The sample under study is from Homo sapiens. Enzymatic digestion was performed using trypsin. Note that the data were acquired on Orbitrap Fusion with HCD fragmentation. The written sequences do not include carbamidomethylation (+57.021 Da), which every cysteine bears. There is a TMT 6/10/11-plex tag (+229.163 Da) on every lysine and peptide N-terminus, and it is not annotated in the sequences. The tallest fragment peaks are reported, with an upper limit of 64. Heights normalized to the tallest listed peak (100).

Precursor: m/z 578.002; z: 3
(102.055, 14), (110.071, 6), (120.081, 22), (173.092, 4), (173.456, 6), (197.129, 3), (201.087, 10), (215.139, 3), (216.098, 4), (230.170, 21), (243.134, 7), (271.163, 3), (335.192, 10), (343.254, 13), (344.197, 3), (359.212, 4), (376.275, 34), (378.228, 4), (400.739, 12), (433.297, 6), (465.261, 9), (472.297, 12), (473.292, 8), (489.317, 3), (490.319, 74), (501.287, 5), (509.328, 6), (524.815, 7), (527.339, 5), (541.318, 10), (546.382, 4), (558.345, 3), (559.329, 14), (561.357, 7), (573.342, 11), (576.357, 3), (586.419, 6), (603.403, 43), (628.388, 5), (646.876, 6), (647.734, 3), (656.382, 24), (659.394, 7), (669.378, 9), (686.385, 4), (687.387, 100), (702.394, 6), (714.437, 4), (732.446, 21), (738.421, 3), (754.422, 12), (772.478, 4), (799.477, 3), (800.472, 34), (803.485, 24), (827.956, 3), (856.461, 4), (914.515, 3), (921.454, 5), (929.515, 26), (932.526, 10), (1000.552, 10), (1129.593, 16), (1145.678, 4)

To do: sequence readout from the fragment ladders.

The neutral mass of the precursor (m/z 578.002, 3+) is 1730.984 Da.

With water plus a proton (19.018) as the starting point, the y ladder from the C-terminus reads:
y1 376.275: +357.257 = K(+229.16)
y2 490.319: +114.044 = N
y3 603.403: +113.084 = L/I
y4 732.446: +129.043 = E
y5 803.485: +71.039 = A
y6 932.526: +129.041 = E
Spacing between the final y ion and MH+: 799.47 = a gap (residues unknown)

b series, N-terminal end first, starting from the mass of a proton (1.007):
b1 359.212: +358.205 = E with the terminal +229.16
b2 472.297: +113.085 = L/I
b3 559.329: +87.032 = S
b4 687.387: +128.058 = Q
b5 800.472: +113.085 = L/I
b6 929.515: +129.043 = E
b7 1000.552: +71.037 = A
b8 1129.593: +129.041 = E
End of the b ladder to MH+ - H2O: 584.39 = a gap (residues unknown)

Matched peptide: ELSQIEAELNK. Calculated mass: 1730.982 Da. The mass differences alone cannot distinguish L from I.

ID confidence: 0.99
Peaks accounted for:
  102.055 E immonium
  173.092 int(EA-28)
  201.087 int(EA)
  215.139 int(IE-28)
  216.098 int(SQ)
  230.170 tag ion
  243.134 int(IE)
  359.212 b1
  376.275 y1
  472.297 b2
  473.292 y2-17
  490.319 y2
  541.318 b3-18
  559.329 b3
  603.403 y3
  659.394 a4
  669.378 b4-18
  687.387 b4
  714.437 y4-18
  732.446 y4
  772.478 a5
  800.472 b5
  803.485 y5
  914.515 y6-18
  929.515 b6
  932.526 y6
  1000.552 b7
  1129.593 b8